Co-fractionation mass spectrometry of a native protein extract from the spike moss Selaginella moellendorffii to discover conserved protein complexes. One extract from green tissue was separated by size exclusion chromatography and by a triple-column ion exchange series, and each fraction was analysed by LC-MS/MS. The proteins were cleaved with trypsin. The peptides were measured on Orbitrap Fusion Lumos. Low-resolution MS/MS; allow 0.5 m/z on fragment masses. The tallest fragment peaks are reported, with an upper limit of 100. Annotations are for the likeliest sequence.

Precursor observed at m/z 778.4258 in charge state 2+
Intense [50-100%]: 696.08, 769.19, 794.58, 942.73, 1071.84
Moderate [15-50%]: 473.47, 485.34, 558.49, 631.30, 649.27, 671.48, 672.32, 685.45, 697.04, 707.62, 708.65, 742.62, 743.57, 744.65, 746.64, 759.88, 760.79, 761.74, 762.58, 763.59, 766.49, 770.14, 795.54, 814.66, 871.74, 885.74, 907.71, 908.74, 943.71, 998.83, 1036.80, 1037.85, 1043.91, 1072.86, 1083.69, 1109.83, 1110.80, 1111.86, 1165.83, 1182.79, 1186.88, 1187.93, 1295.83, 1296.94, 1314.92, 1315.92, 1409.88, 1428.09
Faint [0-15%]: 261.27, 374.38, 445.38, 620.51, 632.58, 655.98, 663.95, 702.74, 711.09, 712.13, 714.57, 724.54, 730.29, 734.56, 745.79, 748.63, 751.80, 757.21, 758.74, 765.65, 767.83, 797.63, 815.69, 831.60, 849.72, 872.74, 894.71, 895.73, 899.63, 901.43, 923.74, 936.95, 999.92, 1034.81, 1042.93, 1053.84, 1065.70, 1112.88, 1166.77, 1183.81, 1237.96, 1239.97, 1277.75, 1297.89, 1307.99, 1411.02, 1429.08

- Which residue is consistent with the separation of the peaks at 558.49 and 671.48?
  Measured gap 112.99 versus residue mass 113.08: a match to leucine or isoleucine (L/I).

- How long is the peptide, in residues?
  Residue count: 14.

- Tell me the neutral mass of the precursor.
  Neutral mass: 1554.837 Da; formula: (m/z − 1.00728) × 2.

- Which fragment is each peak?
  445.38  y4
558.49  y5 +I
671.48  y6 +L
742.62  y7 +A
871.74  y8 +E
942.73  y9 +A
1071.84  y10 +E
1186.88  y11 +D
1314.92  y12 +Q
1428.09  y13 +L
714.57  y13 2+
485.34  b4
685.45  b6 +EA
814.66  b7 +E
885.74  b8 +A
998.83  b9 +L
1111.86  b10 +I
797.63  b7-NH3
769.19  precursor-H2O 2+
743.57  y7 iso1
815.69  b7 iso1
872.74  y8 iso1
943.71  y9 iso1
999.92  b9 iso1
1072.86  y10 iso1
1112.88  b10 iso1
1187.93  y11 iso1
1315.92  y12 iso1
1429.08  y13 iso1

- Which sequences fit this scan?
  KLQDEAEALIQAAR
Confidence in the match: 99%

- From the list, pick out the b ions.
  b4, b6, b7, b8, b9 and b10.

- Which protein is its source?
  Uncharacterized protein (SELMODRAFT_16497, D8R681), residues 64 to 77; number of other genes with the same peptide: 1.

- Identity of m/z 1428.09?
  The peak at m/z 1428.09 belongs to y13, i.e. the last 13 residues (LQDEAEALIQAAR), charge 1+.